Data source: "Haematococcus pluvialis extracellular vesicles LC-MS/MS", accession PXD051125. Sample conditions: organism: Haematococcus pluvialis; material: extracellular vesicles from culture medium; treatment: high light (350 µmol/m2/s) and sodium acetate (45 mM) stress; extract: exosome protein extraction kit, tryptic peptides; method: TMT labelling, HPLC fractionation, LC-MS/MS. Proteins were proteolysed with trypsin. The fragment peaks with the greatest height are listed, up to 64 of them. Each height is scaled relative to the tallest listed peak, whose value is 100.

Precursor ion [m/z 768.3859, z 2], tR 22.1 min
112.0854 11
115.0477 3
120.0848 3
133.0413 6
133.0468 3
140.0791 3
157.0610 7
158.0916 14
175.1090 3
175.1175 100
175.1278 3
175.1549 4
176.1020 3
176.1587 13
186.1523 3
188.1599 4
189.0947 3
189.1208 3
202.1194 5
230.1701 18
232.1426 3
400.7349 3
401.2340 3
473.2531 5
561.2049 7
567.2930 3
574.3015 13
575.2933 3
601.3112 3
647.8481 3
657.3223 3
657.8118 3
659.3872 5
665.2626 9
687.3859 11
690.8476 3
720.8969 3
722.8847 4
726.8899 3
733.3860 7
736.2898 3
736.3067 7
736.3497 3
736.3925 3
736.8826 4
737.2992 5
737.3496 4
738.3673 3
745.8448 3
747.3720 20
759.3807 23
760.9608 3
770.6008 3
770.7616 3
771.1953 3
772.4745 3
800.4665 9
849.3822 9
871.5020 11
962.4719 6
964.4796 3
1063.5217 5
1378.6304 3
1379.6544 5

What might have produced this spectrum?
{"[TMT6plex]-NETILASC[Carbamidomethyl]GADR": "high"}

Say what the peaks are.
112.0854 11 Imm-R-NH3
115.0477 3 unknown
120.0848 3 unknown
133.0413 6 Imm-C(cam)
133.0468 3 unknown
140.0791 3 unknown
157.0610 7 unknown
158.0916 14 y1-NH3
175.1090 3 unknown
175.1175 100 y1
175.1278 3 unknown
175.1549 4 unknown
176.1020 3 unknown
176.1587 13 unknown
186.1523 3 unknown
188.1599 4 unknown
189.0947 3 unknown
189.1208 3 unknown
202.1194 5 unknown
230.1701 18 cleaved tag
232.1426 3 unknown
400.7349 3 unknown
401.2340 3 unknown
473.2531 5 b2
561.2049 7 y5-NH3
567.2930 3 unknown
574.3015 13 b3
575.2933 3 unknown
601.3112 3 unknown
647.8481 3 unknown
657.3223 3 unknown
657.8118 3 unknown
659.3872 5 a4
665.2626 9 y6
687.3859 11 b4
690.8476 3 unknown
720.8969 3 unknown
722.8847 4 unknown
726.8899 3 unknown
733.3860 7 unknown
736.2898 3 unknown
736.3067 7 y7
736.3497 3 unknown
736.3925 3 unknown
736.8826 4 unknown
737.2992 5 unknown
737.3496 4 unknown
738.3673 3 unknown
745.8448 3 unknown
747.3720 20 unknown
759.3807 23 precursor-H2O(2+)
760.9608 3 unknown
770.6008 3 unknown
770.7616 3 unknown
771.1953 3 unknown
772.4745 3 a5
800.4665 9 b5
849.3822 9 y8
871.5020 11 b6
962.4719 6 y9
964.4796 3 unknown
1063.5217 5 y10
1378.6304 3 unknown
1379.6544 5 unknown

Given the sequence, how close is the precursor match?
Using the theoretical m/z of 768.3879, one obtains an error of -2.6 ppm.